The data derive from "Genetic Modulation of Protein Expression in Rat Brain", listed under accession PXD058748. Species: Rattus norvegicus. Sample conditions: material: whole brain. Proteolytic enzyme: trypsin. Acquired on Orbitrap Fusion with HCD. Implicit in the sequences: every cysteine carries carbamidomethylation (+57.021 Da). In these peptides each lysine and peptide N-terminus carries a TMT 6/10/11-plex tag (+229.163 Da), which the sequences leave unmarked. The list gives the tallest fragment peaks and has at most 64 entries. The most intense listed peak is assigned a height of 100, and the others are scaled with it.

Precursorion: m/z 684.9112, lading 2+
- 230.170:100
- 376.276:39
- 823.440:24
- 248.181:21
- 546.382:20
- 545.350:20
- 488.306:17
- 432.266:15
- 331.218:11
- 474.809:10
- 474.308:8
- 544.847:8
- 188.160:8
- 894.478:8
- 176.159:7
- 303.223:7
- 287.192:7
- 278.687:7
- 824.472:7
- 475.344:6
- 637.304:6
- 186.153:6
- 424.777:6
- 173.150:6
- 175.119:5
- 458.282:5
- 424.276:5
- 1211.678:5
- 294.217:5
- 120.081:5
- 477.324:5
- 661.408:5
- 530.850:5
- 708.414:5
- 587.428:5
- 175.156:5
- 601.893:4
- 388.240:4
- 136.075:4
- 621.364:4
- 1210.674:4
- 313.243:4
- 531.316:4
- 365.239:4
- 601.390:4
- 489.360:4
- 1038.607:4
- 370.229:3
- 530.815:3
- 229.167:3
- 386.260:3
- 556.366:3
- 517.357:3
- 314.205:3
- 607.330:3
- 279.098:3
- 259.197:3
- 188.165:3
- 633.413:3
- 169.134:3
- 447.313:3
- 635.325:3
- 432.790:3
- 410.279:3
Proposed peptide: TTLYDAVK
Match probability: 0.99
Chemical formula: C57[13C]8H107N11[15N]2O18
Matched intensity: 52%
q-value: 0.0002
Protein: Phosphatidylinositol 3-kinase regulatory subunit beta (Pik3r2, Q63788)
Protein positions: 168-175
Organism: Rattus norvegicus
Fragment matches: 136.075 [immonium Y], 230.170 [cleaved tag], 303.223 [a1], 331.218 [b1], 376.276 [y1], 432.266 [b2], 475.344 [y2], 517.357 [a3], 545.350 [b3], 546.382 [y3], 661.408 [y4], 708.414 [b4], 823.440 [b5], 824.472 [y5], 894.478 [b6], 1038.607 [y7]